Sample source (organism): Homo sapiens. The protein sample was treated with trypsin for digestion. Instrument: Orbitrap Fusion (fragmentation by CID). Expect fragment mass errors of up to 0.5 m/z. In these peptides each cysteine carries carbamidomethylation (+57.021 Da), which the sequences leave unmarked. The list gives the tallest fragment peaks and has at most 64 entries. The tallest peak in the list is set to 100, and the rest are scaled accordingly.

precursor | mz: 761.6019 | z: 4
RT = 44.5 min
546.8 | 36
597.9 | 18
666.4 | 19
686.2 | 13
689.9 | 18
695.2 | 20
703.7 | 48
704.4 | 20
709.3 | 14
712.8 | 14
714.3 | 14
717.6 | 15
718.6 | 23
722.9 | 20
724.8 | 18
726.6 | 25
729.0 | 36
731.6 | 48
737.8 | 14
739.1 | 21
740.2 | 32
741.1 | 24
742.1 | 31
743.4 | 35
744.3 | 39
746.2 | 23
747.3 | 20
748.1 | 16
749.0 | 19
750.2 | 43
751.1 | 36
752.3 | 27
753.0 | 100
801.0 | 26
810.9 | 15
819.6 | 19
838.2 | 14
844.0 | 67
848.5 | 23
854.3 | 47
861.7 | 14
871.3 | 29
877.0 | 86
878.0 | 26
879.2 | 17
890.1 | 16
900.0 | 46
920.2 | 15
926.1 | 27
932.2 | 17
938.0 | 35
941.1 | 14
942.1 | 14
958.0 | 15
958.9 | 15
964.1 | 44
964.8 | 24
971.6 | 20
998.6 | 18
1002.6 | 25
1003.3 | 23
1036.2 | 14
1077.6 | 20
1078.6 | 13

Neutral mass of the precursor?
A neutral mass of 3042.378 Da follows from (m/z − 1.00728) × 4.

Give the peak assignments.
714.3 [y6], 819.6 [y13^2+], 546.8 [y13^3+], 998.6 [y16^2+ +NED], 1077.6 [y18^2+ +SA], 854.3 [y21^3+ +CVF], 900.0 [y22^3+ +H], 938.0 [y23^3+ +N], 743.4 [b6], 703.7 [b12^2+], 844.0 [b21^3+], 964.1 [b24^3+ +VFN], 877.0 [y14^2+ or b22^3+]

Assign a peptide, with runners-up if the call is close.
MTNHCVFSANEDHETIR(+10.01)NYAQVFNK(+8.01)
Est. probability: 99%

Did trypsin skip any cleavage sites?
No.

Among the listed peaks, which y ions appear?
y6, y13, y16, y18, y21, y22 and y23.